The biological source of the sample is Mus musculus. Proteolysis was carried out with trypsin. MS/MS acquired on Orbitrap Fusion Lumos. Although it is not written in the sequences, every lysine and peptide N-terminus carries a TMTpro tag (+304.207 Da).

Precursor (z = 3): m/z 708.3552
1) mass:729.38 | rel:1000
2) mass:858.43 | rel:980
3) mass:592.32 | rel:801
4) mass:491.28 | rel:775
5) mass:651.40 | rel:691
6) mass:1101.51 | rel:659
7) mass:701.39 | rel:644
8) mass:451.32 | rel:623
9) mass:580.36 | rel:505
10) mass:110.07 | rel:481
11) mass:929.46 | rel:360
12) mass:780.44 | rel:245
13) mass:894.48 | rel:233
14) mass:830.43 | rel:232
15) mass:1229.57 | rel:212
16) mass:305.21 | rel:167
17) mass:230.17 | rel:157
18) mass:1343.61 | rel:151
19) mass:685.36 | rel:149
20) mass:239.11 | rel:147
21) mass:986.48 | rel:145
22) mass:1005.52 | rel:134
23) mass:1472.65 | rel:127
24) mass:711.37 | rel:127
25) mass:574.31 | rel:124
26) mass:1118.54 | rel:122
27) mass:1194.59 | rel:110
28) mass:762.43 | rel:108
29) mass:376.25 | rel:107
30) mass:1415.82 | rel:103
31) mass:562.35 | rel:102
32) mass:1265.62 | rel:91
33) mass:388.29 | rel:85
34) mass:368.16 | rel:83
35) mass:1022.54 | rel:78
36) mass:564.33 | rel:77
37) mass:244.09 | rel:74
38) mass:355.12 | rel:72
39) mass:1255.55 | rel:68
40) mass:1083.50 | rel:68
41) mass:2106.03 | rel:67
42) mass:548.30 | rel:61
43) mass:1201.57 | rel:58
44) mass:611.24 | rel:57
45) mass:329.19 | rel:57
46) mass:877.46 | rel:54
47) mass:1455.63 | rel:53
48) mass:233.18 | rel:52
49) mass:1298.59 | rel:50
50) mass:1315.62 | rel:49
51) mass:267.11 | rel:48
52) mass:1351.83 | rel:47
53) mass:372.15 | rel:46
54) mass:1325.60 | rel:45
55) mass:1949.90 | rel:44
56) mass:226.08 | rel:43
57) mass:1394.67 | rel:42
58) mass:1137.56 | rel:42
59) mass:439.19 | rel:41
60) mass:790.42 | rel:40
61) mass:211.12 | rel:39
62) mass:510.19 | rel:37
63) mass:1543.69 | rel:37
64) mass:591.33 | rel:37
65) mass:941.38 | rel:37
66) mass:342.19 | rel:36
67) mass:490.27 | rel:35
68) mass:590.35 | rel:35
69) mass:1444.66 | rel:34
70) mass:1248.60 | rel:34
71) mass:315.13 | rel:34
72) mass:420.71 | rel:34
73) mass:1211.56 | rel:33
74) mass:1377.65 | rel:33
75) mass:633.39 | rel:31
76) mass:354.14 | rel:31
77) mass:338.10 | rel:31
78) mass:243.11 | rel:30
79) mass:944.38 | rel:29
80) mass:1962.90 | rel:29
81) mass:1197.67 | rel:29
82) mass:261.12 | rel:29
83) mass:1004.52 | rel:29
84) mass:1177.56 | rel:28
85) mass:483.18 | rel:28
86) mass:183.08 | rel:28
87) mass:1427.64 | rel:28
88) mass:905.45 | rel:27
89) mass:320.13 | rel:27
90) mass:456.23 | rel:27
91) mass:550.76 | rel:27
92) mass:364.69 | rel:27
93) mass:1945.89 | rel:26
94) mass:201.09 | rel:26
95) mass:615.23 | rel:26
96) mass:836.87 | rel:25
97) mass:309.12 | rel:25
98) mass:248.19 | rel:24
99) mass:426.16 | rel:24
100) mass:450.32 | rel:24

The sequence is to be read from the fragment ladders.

Precursor: m/z 708.3552; charge: 3+; neutral mass: 2122.044 Da.

Series: y; read from: C-terminus; start: water plus a proton (19.018):
y1 451.32: +432.30 = K(+304.21)
y2 580.36: +129.04 = E
y3 651.40: +71.04 = A
y4 780.44: +129.04 = E
y5 894.48: +114.04 = N
y6 1022.54: +128.06 = Q
y7 1137.56: +115.02 = D
y8 1194.59: +57.03 = G
y9 1265.62: +71.03 = A
y10 1394.67: +129.05 = E
What remains between the final y ion and the whole peptide (MH+)? 728.38 = a stretch of undetermined residues

b ions read from the N-terminal end; the starting point is a proton (1.007):
b1 376.25: +375.24 = A with the terminal +304.21
b2 491.28: +115.03 = D
b3 592.32: +101.04 = T
b4 729.38: +137.06 = H
b5 858.43: +129.05 = E
b6 929.46: +71.03 = A
b7 986.48: +57.02 = G
b8 1101.51: +115.03 = D
b9 1229.57: +128.06 = Q
b10 1343.61: +114.04 = N
b11 1472.65: +129.04 = E
b12 1543.69: +71.04 = A
Gap from the last b ion to MH+ - H2O: 561.35 = tentatively E + K(+304.21), order unknown

The peptide assignment is ADTHEAGDQNEAEK, for which the calculated mass is 2122.042 Da.

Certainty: confident, 99%
Fragment assignments: 110.07 [immonium H]; 183.08 [internal EA-H2O]; 201.09 [internal EA]; 211.12 [internal TH-CO]; 239.11 [internal TH]; 243.11 [internal QN]; 244.09 [internal DQ]; 267.11 [internal HE]; 305.21 [whole tag]; 315.13 [internal NEA]; 354.14 [internal DTH]; 368.16 [internal THE]; 372.15 [internal QNE]; 376.25 [b1]; 420.71 [b5-H2O(2+)]; 439.19 [internal THEA]; 451.32 [y1]; 456.23 [b6-H2O(2+)]; 483.18 [internal DTHE]; 491.28 [b2]; 562.35 [y2-H2O]; 564.33 [a3]; 574.31 [b3-H2O]; 580.36 [y2]; 592.32 [b3]; 633.39 [y3-H2O]; 651.40 [y3]; 701.39 [a4]; 711.37 [b4-H2O]; 729.38 [b4]; 762.43 [y4-H2O]; 780.44 [y4]; 830.43 [a5]; 836.87 [b13(2+)]; 858.43 [b5]; 877.46 [y5-NH3]; 894.48 [y5]; 929.46 [b6]; 986.48 [b7]; 1004.52 [y6-H2O]; 1005.52 [y6-NH3]; 1022.54 [y6]; 1083.50 [b8-H2O]; 1101.51 [b8]; 1137.56 [y7]; 1177.56 [y8-NH3]; 1194.59 [y8]; 1201.57 [a9]; 1211.56 [b9-H2O]; 1229.57 [b9]; 1248.60 [y9-NH3]; 1265.62 [y9]; 1315.62 [a10]; 1325.60 [b10-H2O]; 1343.61 [b10]; 1377.65 [y10-NH3]; 1394.67 [y10]; 1444.66 [a11]; 1455.63 [b11-NH3]; 1472.65 [b11]; 1543.69 [b12]